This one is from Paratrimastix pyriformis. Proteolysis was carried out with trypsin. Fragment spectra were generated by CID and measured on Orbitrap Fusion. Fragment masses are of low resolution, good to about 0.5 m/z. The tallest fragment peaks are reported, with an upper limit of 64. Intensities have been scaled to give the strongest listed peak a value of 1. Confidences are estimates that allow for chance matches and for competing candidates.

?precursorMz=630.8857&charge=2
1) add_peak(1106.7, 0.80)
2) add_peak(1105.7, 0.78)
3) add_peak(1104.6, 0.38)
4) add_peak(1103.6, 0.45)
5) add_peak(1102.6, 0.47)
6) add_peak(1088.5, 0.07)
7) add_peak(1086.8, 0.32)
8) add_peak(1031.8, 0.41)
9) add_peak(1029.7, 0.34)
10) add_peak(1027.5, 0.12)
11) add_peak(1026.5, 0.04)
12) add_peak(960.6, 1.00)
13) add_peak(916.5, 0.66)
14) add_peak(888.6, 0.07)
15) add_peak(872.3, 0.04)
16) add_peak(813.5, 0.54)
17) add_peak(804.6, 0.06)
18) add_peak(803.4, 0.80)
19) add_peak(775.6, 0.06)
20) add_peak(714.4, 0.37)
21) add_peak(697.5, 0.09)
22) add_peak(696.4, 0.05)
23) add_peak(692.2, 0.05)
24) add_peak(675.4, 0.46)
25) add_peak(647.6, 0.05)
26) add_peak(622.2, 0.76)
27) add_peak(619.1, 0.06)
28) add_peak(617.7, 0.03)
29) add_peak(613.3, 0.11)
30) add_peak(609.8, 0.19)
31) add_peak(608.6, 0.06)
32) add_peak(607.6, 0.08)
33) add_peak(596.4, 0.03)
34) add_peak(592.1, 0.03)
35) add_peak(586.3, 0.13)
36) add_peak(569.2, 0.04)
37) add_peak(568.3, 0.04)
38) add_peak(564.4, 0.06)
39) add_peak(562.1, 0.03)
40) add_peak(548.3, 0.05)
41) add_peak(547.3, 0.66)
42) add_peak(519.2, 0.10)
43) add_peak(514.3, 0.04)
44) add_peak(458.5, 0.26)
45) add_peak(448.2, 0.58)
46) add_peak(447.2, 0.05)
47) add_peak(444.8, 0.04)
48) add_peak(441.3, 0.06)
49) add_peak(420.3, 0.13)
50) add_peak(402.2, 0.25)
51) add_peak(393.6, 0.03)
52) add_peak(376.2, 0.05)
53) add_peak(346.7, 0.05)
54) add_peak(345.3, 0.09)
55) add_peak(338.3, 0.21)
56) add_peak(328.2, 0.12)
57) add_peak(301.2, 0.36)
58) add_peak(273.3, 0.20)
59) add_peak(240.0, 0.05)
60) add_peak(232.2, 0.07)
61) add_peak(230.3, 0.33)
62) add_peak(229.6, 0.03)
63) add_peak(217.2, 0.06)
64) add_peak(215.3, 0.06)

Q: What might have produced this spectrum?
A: [TMT6plex]-AFVQQLLGR
Match probability: 0.99

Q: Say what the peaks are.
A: y2 at 232.2 | y3 at 345.3 | y4 at 458.5 | y5 at 586.3 | y6 at 714.4 | y7 at 813.5 | y8 at 960.6 | b1 at 301.2 | b2 at 448.2 | b3 at 547.3 | b4 at 675.4 | b5 at 803.4 | b6 at 916.5 | b7 at 1029.7 | b8 at 1086.8 | y2-17 at 215.3 | y3-17 at 328.2 | y4-17 at 441.3 | y6-18 at 696.4 | y6-17 at 697.5 | a1 at 273.3 | a2 at 420.3 | a3 at 519.2 | a5 at 775.6 | a6 at 888.6 | prec-18^2 at 622.2 | b3 13C at 548.3 | b5 13C at 804.6

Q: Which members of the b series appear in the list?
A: b1, b2, b3, b4, b5, b6, b7 and b8.

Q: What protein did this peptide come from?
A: Signal recognition particle subunit SRP72 (PAPYR_2409, A0ABQ8UQB0), residues 224 to 232.